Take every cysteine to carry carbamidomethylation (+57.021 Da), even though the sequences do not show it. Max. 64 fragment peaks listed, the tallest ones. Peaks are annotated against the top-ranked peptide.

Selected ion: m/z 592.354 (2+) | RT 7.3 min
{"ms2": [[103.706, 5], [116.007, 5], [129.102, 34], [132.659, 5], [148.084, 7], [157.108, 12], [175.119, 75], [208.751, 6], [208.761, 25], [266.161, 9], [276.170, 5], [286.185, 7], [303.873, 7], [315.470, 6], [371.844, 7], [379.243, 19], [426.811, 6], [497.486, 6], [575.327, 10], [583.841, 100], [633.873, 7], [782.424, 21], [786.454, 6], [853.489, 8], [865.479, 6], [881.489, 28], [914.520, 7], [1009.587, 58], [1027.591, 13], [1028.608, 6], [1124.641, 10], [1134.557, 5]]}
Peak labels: [(157.108, "y1-H2O"), (175.119, "y1"), (286.185, "y2-NH3"), (583.841, "precursor-NH3++"), (782.424, "b8"), (786.454, "y8"), (881.489, "b9"), (914.520, "y9"), (1009.587, "b10"), (1027.591, "y10")]
Suggested sequence: RLQAAGNAVKR
ID confidence: 99%
Other contenders: none
Calculated monoisotopic mass: 1182.6945 Da
Bonds covered: 6 of 10
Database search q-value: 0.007
Residues whose order the peaks leave open: A4-A8

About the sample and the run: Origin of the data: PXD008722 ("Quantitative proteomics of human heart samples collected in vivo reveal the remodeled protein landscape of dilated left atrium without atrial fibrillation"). The sample comes from Homo sapiens. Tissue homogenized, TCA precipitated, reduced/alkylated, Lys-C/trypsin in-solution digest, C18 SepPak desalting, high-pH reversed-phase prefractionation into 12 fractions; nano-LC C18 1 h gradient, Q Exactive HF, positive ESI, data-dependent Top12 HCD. Experimental condition: material: right atrium biopsy; clinical group: mitral valve regurgitation; fraction: 5. The digestion used trypsin. Dissociation method: HCD.